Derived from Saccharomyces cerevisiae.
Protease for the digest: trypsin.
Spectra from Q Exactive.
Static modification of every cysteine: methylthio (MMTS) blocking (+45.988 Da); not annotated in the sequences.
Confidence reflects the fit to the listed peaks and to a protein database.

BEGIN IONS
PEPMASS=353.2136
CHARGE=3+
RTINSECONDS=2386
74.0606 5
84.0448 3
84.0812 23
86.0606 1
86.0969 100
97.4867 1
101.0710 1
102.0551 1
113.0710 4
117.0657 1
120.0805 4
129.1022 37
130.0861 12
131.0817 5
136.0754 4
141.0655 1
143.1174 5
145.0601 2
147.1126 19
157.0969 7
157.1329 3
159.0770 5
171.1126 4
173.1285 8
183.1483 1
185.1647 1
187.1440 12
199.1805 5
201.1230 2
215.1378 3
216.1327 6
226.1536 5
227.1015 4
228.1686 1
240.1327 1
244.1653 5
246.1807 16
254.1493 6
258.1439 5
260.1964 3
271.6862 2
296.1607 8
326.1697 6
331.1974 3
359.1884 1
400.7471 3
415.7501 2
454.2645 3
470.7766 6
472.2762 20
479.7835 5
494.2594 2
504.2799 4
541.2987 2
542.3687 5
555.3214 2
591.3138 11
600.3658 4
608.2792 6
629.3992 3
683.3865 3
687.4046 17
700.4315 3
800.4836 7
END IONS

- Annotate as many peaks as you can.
  y1 (147.1126); y1²⁺ (74.0606); y2 (246.1807); y4 (472.2762); y5 (600.3658); y6 (687.4046); y7 (800.4836); y7²⁺ (400.7471); y9²⁺ (479.7835); b2 (157.0969); b3 (258.1439); y1-NH3 (130.0861); y2-H2O (228.1686); y4-H2O (454.2645); y9-H2O²⁺ (470.7766); b3-H2O (240.1327); a2 (129.1022); internal GT-CO (131.0817); internal GT-H2O (141.0655); internal GT (159.0770); internal LS-CO (173.1285); internal TL-CO (187.1440); internal LS (201.1230); internal TL (215.1378); internal SK (216.1327); internal KP (226.1536); internal PE (227.1015); internal PEV (326.1697); immonium E-H2O (84.0448); immonium K-NH3 (84.0812); immonium L/I (86.0969); immonium E (102.0551)

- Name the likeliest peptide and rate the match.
  VGTLSKPEVK (99%)

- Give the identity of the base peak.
  m/z 86.0969 represents immonium L/I, namely the immonium ion of leucine or isoleucine.